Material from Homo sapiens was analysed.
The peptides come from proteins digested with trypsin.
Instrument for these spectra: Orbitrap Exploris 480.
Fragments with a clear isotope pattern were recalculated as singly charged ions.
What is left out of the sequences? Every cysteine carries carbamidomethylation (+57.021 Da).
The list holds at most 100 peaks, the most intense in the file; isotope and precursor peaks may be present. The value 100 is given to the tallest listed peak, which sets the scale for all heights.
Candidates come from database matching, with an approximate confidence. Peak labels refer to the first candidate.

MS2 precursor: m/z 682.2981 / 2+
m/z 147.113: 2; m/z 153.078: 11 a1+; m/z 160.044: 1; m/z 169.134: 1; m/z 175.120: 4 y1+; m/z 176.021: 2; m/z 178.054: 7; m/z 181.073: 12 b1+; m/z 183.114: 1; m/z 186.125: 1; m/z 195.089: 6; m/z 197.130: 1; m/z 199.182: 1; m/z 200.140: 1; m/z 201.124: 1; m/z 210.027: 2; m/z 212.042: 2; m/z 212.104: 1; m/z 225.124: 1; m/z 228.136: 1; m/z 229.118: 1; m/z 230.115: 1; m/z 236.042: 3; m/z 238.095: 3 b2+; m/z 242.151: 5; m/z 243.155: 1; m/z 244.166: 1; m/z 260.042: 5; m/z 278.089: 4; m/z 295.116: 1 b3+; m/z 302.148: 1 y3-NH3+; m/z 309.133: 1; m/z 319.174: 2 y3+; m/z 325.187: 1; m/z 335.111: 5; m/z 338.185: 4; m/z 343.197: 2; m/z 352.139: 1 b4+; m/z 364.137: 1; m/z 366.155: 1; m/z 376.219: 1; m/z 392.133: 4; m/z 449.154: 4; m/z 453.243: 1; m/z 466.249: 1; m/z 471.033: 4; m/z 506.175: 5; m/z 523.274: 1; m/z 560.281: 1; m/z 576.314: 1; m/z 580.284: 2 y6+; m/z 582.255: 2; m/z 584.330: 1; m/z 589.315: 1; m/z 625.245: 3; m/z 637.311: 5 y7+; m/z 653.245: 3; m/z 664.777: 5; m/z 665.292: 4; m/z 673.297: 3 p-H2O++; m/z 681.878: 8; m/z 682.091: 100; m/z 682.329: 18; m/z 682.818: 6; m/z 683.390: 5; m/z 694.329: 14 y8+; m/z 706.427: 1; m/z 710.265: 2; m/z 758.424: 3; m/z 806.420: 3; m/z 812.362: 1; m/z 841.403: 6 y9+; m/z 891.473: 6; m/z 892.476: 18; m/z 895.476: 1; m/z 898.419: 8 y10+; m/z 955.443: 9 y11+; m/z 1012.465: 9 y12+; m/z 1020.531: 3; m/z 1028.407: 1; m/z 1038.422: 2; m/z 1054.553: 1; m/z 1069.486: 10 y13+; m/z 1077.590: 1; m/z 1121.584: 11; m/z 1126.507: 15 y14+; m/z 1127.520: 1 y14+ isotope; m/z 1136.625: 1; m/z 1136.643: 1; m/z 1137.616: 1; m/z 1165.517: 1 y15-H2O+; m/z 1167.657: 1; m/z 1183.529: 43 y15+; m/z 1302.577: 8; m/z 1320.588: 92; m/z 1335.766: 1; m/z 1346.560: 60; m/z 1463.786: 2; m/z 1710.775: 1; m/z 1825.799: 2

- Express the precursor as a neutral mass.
  It comes to 1362.582 Da, via (m/z − 1.00728) × 2.

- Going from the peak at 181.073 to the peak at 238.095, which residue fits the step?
  Between the peaks lies a gap of 57.022, matching glycine (G), for which the residue mass is 57.021.

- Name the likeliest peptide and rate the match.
  (+43.01)-HGGGGGGFGGGGFGSR
Assignment confidence: 0.90

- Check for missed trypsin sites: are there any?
  Zero.

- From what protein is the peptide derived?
  Keratin, type II cytoskeletal 2 epidermal (KRT2, P35908), residues 46 to 61.

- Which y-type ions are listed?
  y1, y3, y6, y7, y8, y9, y10, y11, y12, y13, y14 and y15.